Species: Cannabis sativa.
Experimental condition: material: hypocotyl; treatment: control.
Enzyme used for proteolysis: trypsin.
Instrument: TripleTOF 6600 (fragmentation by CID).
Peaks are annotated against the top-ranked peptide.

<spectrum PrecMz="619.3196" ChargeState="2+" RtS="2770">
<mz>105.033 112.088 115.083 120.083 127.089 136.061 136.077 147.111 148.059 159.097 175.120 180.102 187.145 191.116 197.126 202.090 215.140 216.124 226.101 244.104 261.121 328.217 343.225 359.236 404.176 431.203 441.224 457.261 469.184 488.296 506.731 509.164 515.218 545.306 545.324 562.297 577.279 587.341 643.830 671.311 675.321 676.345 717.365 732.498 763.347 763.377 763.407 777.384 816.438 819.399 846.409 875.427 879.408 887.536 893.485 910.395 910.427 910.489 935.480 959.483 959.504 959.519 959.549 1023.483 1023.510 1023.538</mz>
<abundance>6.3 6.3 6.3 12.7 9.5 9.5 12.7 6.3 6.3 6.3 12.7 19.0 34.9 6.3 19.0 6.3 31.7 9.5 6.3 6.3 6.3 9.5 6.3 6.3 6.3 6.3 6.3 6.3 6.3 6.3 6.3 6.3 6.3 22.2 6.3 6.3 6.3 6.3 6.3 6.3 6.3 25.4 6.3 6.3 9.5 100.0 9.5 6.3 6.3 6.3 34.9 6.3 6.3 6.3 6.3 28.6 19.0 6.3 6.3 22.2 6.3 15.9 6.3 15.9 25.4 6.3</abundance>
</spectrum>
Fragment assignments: 175.12 y1, 359.24 y3, 488.30 y4, 545.31 y5, 676.35 y6, 763.38 y7, 910.43 y8, 1023.48 y9, 215.14 b2, 328.22 b3, 562.30 b5, 879.41 b8, 846.41 y8-CH4SO, 959.50 y9-CH4SO, 197.13 b2-H2O, 457.26 b4-H2O, 675.32 b6-H2O, 187.15 a2, 112.09 imm R-NH3
Sequence: TLLM(+15.99)SMGEALR
How sure: 99%
Mods: oxidation on M4
Molecular formula: C51H92N14O17S2
Monoisotopic mass: 1236.6206 Da
Precursor mass error: +3.2 ppm
Share of listed intensity explained: 48%
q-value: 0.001
Residues whose order the peaks leave open: T1-L2, A9-L10